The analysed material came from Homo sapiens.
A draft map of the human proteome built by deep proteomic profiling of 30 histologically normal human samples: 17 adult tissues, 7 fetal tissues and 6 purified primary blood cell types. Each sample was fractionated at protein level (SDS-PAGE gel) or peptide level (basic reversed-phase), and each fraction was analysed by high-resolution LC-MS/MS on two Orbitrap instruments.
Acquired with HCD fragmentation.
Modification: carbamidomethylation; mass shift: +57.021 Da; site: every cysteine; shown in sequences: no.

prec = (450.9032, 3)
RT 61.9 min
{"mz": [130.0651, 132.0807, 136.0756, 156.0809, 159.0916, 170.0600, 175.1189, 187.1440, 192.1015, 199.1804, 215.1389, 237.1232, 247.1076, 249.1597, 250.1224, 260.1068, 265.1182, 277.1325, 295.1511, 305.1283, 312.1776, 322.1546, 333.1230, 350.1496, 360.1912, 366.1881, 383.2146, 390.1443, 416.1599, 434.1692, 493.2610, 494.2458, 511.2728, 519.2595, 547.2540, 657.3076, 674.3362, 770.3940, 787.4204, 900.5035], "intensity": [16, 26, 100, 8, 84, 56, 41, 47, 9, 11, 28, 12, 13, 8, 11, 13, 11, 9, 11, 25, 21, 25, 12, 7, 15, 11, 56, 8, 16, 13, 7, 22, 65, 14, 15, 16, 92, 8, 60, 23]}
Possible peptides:
1. WYTLLYQAHR (confident)
Theoretical neutral mass: 1349.6881 Da | Mass error: -0.2 ppm | Matched intensity: 73% | Source protein: Neutral alpha-glucosidase AB (GANAB, Q14697) | Location: 711-720 | Organism: Homo sapiens
Matched peaks: 136.08 is immonium Y, 159.09 is immonium W, 175.12 is y1, 187.14 is internal-TL-28, 215.14 is internal-TL, 237.12 is internal-YT-28, 247.11 is internal-YT-18, 265.12 is internal-YT, 295.15 is y2-17, 312.18 is y2, 322.15 is a2, 350.15 is b2, 366.19 is y3-17, 383.21 is y3, 493.26 is y4-18, 494.25 is y4-17, 511.27 is y4, 657.31 is y5-17, 674.34 is y5, 770.39 is y6-17, 787.42 is y6, 900.50 is y7